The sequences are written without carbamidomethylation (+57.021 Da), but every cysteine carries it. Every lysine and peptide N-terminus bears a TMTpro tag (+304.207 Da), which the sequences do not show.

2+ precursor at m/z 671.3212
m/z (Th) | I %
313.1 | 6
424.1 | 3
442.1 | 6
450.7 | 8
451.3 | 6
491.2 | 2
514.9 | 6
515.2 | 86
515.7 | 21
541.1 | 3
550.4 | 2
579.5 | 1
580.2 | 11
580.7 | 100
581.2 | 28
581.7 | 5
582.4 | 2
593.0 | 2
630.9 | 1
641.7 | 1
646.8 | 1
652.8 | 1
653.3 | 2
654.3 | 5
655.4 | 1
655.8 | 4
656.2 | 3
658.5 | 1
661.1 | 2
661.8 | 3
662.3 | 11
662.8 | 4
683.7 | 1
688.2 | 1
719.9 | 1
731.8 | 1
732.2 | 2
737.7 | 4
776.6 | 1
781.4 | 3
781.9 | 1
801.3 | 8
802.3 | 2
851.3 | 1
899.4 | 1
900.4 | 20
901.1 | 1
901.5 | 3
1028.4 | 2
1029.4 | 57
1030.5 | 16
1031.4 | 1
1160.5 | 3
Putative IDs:
1. GEYFVEMY (confidence 99%)
Mods: only the fixed ones | Theoretical neutral mass: 1340.6283 Da | Measured neutral mass: 1340.628 Da | Order not shown by the fragments: G1-E2
Peak assignments: 313.1 [y2 +MY] | 442.1 [y3 +E] | 541.1 [y4 +V] | 491.2 [b2 +GE] | 654.3 [b3 +Y] | 801.3 [b4 +F] | 900.4 [b5 +V] | 1029.4 [b6 +E] | 1160.5 [b7 +M] | 424.1 [y3-H2O] | 662.3 [precursor-H2O²⁺] | 655.4 [b3 13C] | 802.3 [b4 13C] | 1030.5 [b6 13C]

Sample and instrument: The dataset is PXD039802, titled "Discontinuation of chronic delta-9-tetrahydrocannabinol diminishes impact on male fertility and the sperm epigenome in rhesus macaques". Derived from Macaca mulatta. Sample conditions: run type: fraction series; material: seminal fluid; mixed conditions: pre-THC, moderate THC, heavy THC and post-discontinuation samples plus pooled reference. The digestion used trypsin. Spectra were acquired on Orbitrap Fusion. Low-resolution MS/MS; allow 0.5 m/z on fragment masses.